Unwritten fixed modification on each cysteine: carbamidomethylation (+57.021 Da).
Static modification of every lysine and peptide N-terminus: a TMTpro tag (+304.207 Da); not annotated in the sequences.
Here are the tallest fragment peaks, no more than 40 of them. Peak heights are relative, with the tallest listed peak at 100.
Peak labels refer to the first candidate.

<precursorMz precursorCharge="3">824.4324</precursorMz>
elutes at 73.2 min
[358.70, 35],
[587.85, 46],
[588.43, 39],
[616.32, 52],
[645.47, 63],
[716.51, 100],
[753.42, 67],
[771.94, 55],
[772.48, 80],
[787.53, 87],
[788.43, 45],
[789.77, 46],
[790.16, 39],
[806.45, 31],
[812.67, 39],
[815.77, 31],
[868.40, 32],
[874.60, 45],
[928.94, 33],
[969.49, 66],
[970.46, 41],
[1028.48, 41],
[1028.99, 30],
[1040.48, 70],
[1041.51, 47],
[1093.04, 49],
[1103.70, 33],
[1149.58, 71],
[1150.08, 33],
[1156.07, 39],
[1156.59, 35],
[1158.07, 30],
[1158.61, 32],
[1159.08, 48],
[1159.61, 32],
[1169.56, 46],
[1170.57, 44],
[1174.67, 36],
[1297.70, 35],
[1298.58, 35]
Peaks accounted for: 616.32 is y5, 753.42 is y6, 868.40 is y7, 969.49 is y8, 1040.48 is y9, 1169.56 is y10, 1297.70 is y11, 645.47 is b3, 787.53 is b5, 874.60 is b6, 1103.70 is b8, 1174.67 is b9, 928.94 is b15++, 1028.48 is b17++, 1093.04 is b18++, 1149.58 is b19++, 716.51 is b4 or b11++, 788.43 is b5 M+1, 970.46 is y8 M+1, 1041.51 is y9 M+1, 1298.58 is y11 M+1
Call: LLNAASTQAQEATDHAEQLR, probability 99%
Precursor mass error: +0.7 ppm; Bond coverage: 14 of 19; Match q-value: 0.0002; Order taken from the database: L1-N3, T7-Q8, A16-E17

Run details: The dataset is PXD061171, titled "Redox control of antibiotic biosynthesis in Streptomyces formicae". Organism(s): Streptomyces formicae. Recorded for this sample: material: whole-cell biomass; medium: SFM agar; time: 5 days growth. Peptides were generated by digestion with trypsin. MS instrument: Orbitrap Eclipse | fragmentation: CID. Expect fragment mass errors of up to 0.5 m/z.